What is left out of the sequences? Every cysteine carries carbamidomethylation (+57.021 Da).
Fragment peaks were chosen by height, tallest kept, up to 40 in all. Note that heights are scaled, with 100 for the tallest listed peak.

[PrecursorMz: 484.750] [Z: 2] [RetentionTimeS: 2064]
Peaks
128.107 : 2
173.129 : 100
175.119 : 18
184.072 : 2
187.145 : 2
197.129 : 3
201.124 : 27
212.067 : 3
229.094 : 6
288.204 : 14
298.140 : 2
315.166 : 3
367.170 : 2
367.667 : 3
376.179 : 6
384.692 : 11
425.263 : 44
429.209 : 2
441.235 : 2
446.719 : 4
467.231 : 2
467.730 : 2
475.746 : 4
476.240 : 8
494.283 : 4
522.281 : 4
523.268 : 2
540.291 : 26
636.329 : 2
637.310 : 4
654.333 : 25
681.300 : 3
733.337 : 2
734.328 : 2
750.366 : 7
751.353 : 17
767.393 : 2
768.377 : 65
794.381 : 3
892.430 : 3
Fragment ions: 175.12 y1 | 288.20 y2 | 425.26 y3 | 540.29 y4 | 654.33 y5 | 768.38 y6 | 384.69 y6^2+ | 441.24 y7^2+ | 201.12 b2 | 315.17 b3 | 429.21 b4 | 681.30 b6 | 794.38 b7 | 522.28 y4-H2O | 523.27 y4-NH3 | 637.31 y5-NH3 | 751.35 y6-NH3 | 376.18 y6-NH3^2+ | 298.14 b3-NH3 | 173.13 a2 | 475.75 precursor-H2O^2+ | 476.24 precursor-NH3^2+ | 229.09 internal-NN
Assignment: SLNNN[Deamidated]HLR, probability 99%
Modified residues: deamidation on N5; Formula: C39H65N15O14; Calculated mass: 967.4835 Da; Intensity explained: 90%; Cleavages seen: 7 of 7; Protein match: Leucine-rich repeat-containing protein 57 (LRRC57, Q8N9N7); Position in protein: 91-98; Species: Homo sapiens; Observed mass: 967.485 Da

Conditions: Species sampled: Homo sapiens. Fragmented by HCD.